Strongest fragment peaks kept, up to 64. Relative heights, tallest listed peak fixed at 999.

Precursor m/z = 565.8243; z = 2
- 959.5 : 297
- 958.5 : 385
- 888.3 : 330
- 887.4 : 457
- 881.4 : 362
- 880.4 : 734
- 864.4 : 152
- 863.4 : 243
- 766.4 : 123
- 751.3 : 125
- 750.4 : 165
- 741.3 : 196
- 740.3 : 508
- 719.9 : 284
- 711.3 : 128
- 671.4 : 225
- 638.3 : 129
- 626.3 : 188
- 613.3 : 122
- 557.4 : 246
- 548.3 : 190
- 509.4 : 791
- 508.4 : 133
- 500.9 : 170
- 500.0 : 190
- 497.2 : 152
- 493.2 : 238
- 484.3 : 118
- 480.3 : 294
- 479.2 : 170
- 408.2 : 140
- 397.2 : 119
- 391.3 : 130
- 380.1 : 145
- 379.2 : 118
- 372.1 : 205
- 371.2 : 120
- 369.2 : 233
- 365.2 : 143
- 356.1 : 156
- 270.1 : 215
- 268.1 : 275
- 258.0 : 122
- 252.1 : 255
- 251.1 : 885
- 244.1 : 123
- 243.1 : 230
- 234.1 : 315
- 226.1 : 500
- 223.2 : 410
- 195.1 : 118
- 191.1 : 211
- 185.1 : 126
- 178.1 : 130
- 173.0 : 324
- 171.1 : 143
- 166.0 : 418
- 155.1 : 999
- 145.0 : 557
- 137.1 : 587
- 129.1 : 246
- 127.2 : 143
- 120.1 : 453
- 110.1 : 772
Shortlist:
- LHNQLQELK[Label:13C(6)15N(2)], 0.99
Formula: C43[13C]6H83N13[15N]2O15; Calculated mass: 1129.6335 Da; Error: +0.5 ppm; Share of listed intensity explained: 42%; From protein: Kinesin-like protein KIFC1 (KIFC1, Q9BW19); Residues: 300-308
Ion assignments: 155.1 -> y1; 268.1 -> y2; 397.2 -> y3; 638.3 -> y5; 766.4 -> y6; 880.4 -> y7; 509.4 -> y8++; 251.1 -> b2; 365.2 -> b3; 493.2 -> b4; 863.4 -> b7; 137.1 -> y1-H2O; 379.2 -> y3-H2O; 380.1 -> y3-NH3; 958.5 -> b8-H2O; 223.2 -> a2; 110.1 -> imm H; 864.4 -> b7 isotope; 881.4 -> y7 isotope

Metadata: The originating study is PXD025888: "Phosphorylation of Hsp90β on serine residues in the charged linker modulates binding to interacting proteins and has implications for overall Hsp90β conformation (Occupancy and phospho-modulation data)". The sample analysed here came from Homo sapiens. Source instrument: Orbitrap Fusion. The fragment scans are low resolution (about ±0.5 m/z).